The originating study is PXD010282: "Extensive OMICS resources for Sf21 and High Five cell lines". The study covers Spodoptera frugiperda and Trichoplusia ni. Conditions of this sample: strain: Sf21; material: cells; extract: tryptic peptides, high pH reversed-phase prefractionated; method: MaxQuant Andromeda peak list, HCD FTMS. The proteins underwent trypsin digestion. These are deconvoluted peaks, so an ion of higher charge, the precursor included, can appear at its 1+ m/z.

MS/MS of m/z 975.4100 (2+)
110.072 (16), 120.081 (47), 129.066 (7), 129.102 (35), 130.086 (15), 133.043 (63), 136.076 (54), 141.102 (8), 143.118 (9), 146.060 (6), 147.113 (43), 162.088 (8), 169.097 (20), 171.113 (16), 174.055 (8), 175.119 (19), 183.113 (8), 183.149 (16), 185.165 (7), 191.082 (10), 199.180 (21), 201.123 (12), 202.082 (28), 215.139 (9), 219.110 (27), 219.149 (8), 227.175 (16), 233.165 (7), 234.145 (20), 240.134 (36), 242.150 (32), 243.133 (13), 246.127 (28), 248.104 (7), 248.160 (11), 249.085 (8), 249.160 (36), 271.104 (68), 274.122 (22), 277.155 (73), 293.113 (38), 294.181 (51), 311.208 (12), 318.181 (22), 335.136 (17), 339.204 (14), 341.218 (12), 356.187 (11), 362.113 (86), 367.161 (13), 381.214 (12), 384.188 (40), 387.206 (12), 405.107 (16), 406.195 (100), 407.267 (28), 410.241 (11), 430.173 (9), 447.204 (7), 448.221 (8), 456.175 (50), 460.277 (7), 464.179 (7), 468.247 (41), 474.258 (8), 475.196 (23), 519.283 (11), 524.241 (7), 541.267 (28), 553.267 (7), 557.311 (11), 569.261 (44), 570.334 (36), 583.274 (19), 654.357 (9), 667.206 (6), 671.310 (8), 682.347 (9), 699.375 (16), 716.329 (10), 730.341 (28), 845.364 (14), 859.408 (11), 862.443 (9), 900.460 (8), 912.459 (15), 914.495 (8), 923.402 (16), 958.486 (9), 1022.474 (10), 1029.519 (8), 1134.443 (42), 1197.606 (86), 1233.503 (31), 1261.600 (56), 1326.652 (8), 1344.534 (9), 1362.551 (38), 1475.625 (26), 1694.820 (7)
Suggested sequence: SNC(+57.02)LIEVC(+57.02)EDFDSFSK (90%)
Modifications: carbamidomethylation on C3 and carbamidomethylation on C8
Formula: C82H124N20O31S2
Error: -6.6 ppm
Intensity explained: 30%
Backbone bonds with an ion: 13 of 15
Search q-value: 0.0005
Measured neutral mass: 1948.805 Da
Fragment assignments:
imm. F 120.081
y1-H2O 129.102
y1-NH3 130.086
imm. C(cam) 133.043
y1 147.113
b2 202.082
y2 234.145
b3 362.113
y3 381.214
int(C(+57.02)LI) 387.206
int(C(+57.02)ED) 405.107
a4 447.204
y4 468.247
b4 475.196
y5 583.274
y6 730.341
y7 845.364
y9 1134.443
y10 1233.503
y11-H2O 1344.534
y11 1362.551
y12 1475.625